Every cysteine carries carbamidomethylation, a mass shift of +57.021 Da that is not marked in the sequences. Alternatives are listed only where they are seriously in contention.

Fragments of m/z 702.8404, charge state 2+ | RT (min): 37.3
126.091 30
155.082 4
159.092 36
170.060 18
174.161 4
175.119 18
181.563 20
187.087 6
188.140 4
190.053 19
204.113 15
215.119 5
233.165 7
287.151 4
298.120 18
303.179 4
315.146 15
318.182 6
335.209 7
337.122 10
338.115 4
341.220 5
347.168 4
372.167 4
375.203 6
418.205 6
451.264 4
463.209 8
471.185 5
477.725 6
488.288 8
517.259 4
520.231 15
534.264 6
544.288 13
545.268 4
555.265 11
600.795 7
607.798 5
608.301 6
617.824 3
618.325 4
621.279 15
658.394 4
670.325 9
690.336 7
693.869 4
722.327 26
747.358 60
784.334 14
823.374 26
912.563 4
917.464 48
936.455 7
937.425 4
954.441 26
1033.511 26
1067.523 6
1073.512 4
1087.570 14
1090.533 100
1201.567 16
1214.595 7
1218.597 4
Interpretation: WQGPLTTSAQCR
Reliability: 99%
Mods: only the fixed ones
Mass error: +3.3 ppm
Share of listed intensity explained: 42%
Backbone bonds with an ion: 9 of 11
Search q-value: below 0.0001
Source protein: Acyl-coenzyme A diphosphatase SCS3 (SCS3, P53012)
Organism: Saccharomyces cerevisiae
Stretches of unproven order: S8-A9, Q10-C11
Annotated peaks:
126.091 30 none
155.082 4 internal GP
159.092 36 imm. W
170.060 18 none
174.161 4 none
175.119 18 y(1)
181.563 20 none
187.087 6 none
188.140 4 none
190.053 19 none
204.113 15 none
215.119 5 none
233.165 7 none
287.151 4 a(2)
298.120 18 b(2)-NH3
303.179 4 none
315.146 15 b(2)
318.182 6 none
335.209 7 none
337.122 10 none
338.115 4 none
341.220 5 none
347.168 4 none
372.167 4 b(3)
375.203 6 none
418.205 6 none
451.264 4 none
463.209 8 y(3)
471.185 5 none
477.725 6 none
488.288 8 none
517.259 4 y(9)^2+
520.231 15 none
534.264 6 none
544.288 13 none
545.268 4 none
555.265 11 none
600.795 7 y(11)-H2O^2+
607.798 5 none
608.301 6 none
617.824 3 none
618.325 4 none
621.279 15 y(5)
658.394 4 none
670.325 9 none
690.336 7 none
693.869 4 none
722.327 26 y(6)
747.358 60 none
784.334 14 none
823.374 26 y(7)
912.563 4 none
917.464 48 none
936.455 7 y(8)
937.425 4 none
954.441 26 none
1033.511 26 y(9)
1067.523 6 none
1073.512 4 y(10)-NH3
1087.570 14 none
1090.533 100 y(10)
1201.567 16 y(11)-NH3
1214.595 7 none
1218.597 4 y(11)

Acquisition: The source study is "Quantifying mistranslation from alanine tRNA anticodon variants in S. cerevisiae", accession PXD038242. Species: Saccharomyces cerevisiae. Sample conditions: material: cells; medium: medium lacking leucine and uracil. For digestion, trypsin was used. Peptides were fragmented with HCD and the spectra were recorded on Orbitrap Eclipse.